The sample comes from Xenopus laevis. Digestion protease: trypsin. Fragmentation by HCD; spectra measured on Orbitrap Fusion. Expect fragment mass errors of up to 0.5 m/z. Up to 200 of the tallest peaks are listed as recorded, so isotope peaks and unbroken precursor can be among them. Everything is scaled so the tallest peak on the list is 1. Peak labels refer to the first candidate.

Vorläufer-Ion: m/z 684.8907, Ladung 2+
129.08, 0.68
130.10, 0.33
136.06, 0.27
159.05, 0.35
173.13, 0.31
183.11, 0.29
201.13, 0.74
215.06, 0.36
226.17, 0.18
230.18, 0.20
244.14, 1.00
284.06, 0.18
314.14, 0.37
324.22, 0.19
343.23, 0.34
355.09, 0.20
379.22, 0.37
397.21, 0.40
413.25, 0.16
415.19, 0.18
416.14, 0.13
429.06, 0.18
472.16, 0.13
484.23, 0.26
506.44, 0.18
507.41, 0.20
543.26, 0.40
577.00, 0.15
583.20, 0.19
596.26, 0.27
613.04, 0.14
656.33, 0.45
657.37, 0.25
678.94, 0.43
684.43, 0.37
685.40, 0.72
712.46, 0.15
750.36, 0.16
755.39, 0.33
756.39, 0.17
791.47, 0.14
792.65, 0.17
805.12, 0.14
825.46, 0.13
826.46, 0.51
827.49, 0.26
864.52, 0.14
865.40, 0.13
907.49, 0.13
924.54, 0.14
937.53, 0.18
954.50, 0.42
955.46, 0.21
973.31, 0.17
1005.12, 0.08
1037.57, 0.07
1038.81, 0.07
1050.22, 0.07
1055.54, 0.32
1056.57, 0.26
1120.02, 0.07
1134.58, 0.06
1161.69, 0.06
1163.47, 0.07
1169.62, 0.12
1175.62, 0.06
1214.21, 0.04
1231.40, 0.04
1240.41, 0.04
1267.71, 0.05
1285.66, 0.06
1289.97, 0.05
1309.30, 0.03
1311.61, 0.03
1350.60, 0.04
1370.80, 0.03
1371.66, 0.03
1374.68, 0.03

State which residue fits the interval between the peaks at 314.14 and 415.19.
The two peaks differ by 101.05; this matches threonine (T), residue mass 101.05.

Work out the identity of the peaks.
244.14 y2 +PK, 343.23 y3 +V, 472.16 y4 +E, 656.33 y6 +LA, 755.39 y7 +V, 826.46 y8 +A, 954.50 y9 +Q, 1055.54 y10 +T, 201.13 b2 +EA, 314.14 b3 +L, 415.19 b4 +T, 129.08 y1-H2O, 226.17 y2-H2O, 937.53 y9-NH3, 1037.57 y10-H2O, 183.11 b2-H2O, 397.21 b4-H2O, 596.26 b6-H2O, 173.13 a2, 543.26 y5 or b5, 657.37 y6 isotope, 756.39 y7 isotope, 827.49 y8 isotope, 955.46 y9 isotope, 1056.57 y10 isotope

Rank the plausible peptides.
  EALTQAVLAEVPK (confidence 0.99)

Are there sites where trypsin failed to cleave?
No, none.